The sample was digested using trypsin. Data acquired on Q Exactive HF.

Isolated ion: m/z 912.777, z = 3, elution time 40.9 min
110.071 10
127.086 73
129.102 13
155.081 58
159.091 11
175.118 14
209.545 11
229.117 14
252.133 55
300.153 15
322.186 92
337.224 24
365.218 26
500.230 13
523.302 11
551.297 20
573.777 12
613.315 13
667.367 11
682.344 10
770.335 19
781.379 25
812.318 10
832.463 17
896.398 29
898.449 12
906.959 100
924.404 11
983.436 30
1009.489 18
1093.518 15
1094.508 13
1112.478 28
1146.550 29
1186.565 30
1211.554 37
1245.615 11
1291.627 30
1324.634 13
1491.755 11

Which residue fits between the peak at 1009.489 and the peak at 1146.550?
Taking the difference yields 137.061, in agreement with histidine (H), residue mass 137.059.

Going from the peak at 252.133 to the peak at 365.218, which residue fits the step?
Observed 113.085, residue mass 113.084, matched to leucine or isoleucine (L/I).

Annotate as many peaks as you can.
175.12	y1 +R
322.19	y2 +F
781.38	y6
896.40	y7 +D
1009.49	y8 +I
1146.55	y9 +H
573.78	y9(2+)
1245.62	y10 +V
906.96	y16(2+)
1093.52	y19(2+) +EED
1186.57	y20(2+) +W
1291.63	y22(2+) +PL
155.08	b2 +GP
252.13	b3 +P
365.22	b4 +L
551.30	b5 +W
924.40	b8 +EED
898.45	y16-NH3(2+)
127.09	a2
337.22	a4
523.30	a5
229.12	internal-ID
770.34	internal-PLWEED
110.07	imm H
159.09	imm W

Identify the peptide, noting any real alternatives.
* GPPLWEEDPGAKDVVHIDSEKDFR	firm

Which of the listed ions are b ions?
b2, b3, b4, b5 and b8.

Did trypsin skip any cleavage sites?
2 skipped, after K12 and K21.

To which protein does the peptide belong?
Protein disulfide-isomerase A5 (Pdia5, Q921X9), residues 138 to 161.